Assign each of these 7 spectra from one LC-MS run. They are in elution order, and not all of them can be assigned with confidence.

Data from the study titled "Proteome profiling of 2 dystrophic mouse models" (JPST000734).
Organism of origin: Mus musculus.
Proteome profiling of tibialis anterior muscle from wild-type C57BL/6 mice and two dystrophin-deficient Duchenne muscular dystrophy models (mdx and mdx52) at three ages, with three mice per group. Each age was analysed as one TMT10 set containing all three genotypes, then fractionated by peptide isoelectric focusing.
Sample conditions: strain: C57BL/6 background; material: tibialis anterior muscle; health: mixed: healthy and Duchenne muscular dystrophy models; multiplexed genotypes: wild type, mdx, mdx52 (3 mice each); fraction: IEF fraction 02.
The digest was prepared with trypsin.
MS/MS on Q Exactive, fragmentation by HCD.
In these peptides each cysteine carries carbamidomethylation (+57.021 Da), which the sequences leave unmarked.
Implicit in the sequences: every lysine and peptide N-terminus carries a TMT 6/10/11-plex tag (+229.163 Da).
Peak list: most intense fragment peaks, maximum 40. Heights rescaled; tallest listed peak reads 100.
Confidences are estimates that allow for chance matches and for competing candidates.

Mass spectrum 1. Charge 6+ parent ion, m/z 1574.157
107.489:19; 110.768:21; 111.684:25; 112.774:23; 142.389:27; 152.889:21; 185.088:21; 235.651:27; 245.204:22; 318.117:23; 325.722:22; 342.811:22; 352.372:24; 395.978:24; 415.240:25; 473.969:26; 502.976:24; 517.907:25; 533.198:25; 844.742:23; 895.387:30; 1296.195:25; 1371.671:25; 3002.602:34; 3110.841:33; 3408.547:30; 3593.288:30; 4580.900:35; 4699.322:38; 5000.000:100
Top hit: no reliable match

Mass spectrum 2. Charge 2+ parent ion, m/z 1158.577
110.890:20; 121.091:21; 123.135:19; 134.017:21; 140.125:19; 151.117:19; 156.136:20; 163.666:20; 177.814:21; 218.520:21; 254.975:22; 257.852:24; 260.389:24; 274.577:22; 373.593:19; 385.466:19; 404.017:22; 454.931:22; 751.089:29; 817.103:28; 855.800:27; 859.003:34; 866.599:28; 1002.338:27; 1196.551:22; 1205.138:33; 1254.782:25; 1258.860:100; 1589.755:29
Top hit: unknown

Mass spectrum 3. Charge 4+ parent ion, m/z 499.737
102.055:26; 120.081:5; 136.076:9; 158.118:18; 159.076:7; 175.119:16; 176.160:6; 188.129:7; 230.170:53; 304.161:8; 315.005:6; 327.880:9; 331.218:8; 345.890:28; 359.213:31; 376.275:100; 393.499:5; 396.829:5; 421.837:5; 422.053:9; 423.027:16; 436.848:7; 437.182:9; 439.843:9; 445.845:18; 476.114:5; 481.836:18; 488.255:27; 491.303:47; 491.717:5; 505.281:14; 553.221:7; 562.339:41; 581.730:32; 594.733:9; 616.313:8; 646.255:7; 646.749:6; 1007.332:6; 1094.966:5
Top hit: none found

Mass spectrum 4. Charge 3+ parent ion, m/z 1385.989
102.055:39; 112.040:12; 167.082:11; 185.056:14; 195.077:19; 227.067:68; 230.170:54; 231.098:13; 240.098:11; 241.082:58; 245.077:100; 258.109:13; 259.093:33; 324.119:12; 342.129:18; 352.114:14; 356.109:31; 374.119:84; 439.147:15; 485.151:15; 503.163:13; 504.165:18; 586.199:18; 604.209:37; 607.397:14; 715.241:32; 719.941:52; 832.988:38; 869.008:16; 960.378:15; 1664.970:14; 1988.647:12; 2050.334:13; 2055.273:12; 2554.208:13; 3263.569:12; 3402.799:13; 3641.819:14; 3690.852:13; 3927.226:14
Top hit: no confident match

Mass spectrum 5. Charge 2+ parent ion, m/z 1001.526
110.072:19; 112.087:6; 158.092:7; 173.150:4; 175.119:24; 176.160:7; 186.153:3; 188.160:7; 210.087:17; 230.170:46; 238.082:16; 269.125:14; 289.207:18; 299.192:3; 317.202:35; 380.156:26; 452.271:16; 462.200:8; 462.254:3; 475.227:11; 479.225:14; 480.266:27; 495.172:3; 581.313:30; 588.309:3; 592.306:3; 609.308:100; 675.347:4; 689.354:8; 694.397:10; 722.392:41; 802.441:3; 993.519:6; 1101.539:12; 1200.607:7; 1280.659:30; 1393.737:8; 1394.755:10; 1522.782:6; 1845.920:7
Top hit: SYEQLMQLYSARQR, long shot, 35%; alternatively another sequence or form, likely, 65%
Peak annotations:
| m/z | ion |
|---|---|
| 112.087 | imm(R-NH3) |
| 158.092 | y1-NH3 |
| 175.119 | y1 |
| 230.170 | intact tag |
| 289.207 | a1 |
| 317.202 | b1 |
| 452.271 | a2 |
| 462.254 | b2-H2O |
| 480.266 | b2 |
| 581.313 | a3 |
| 609.308 | b3 |
| 1393.737 | y11 |
| 1522.782 | y12 |

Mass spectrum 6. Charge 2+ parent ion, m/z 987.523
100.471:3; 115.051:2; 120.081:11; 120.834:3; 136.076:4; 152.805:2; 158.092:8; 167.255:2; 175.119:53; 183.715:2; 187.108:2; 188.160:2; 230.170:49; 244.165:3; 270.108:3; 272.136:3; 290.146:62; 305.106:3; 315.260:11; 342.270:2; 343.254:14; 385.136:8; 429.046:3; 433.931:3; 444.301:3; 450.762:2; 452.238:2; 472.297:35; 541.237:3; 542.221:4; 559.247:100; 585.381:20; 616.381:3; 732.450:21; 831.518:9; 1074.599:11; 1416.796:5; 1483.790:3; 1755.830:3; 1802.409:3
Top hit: IELFVGGELIDPGDDR, near certain, 99%
Elemental formula: C85[13C]4H141N20[15N]O29; Monoisotopic mass: 1973.0309 Da; Intensity explained: 89%
Peak annotations:
| m/z | ion |
|---|---|
| 115.051 | internal-GG |
| 120.081 | imm(F) |
| 158.092 | y1-NH3 |
| 175.119 | y1 |
| 230.170 | intact tag |
| 270.108 | internal-DPG |
| 272.136 | y2-H2O |
| 290.146 | y2 |
| 315.260 | a1 |
| 343.254 | b1 |
| 385.136 | internal-DPGD |
| 444.301 | a2 |
| 472.297 | b2 |
| 541.237 | y5-H2O |
| 542.221 | y5-NH3 |
| 559.247 | y5 |
| 585.381 | b3 |
| 732.450 | b4 |
| 831.518 | b5 |
| 1074.599 | b8 |

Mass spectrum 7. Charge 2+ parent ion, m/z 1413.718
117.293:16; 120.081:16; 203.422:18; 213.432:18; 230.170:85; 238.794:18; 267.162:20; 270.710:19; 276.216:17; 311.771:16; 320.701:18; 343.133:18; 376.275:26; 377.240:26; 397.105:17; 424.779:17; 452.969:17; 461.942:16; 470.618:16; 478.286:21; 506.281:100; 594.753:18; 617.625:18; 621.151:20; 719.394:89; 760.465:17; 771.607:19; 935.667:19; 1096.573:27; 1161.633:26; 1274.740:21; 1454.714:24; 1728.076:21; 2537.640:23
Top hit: FEVNISELPDEIDISSYIEQTR, toss-up, 60%; alternatively another sequence or form, toss-up, 40%
Peak annotations:
| m/z | ion |
|---|---|
| 120.081 | imm(F) |
| 230.170 | intact tag |
| 377.240 | b1 |
| 478.286 | a2 |
| 506.281 | b2 |
| 719.394 | b4 |
| 1096.573 | y9 |
| 1161.633 | b8 |